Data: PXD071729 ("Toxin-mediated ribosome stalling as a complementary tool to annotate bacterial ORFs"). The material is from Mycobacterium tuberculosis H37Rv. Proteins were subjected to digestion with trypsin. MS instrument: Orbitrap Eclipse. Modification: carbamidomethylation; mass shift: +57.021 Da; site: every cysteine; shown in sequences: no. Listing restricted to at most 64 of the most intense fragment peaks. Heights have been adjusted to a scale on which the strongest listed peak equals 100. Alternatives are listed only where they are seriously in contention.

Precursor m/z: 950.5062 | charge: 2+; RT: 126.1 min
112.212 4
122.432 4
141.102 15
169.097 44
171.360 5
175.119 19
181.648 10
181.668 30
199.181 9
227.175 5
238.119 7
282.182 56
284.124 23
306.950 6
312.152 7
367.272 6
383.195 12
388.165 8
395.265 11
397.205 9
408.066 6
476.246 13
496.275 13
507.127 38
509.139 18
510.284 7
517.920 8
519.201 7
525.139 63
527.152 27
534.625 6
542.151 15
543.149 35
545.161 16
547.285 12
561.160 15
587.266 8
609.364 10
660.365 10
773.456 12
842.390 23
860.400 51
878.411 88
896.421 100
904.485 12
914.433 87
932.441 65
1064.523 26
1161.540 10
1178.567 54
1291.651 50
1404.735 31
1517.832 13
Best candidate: VDPALLLNCMLLAATER
Conf.: firm
Theoretical neutral mass: 1898.9958 Da
Bond coverage: 12 of 16
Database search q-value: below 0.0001
Source protein: Transmembrane protein (Rv0029, P71599)
Organism: Mycobacterium tuberculosis
Precursor neutral mass: 1898.998 Da
Residues the ladder does not order: V1-P3, A14-E16
Ion assignments: 282.182 int(PAL); 1178.567 y10+; 1291.651 y11+; 1404.735 y12+; 1064.523 y9+; 284.124 int(DPA); 175.119 y1+; 476.246 y4+; 496.275 b5+; 1517.832 y13+; 547.285 y5+; 383.195 b4+; 773.456 y7+; 904.485 y8+; 395.265 int(PALL); 609.364 b6+; 660.365 y6+; 1161.540 y10-NH3+; 397.205 int(DPAL); 388.165 int(LNC); 312.152 b3+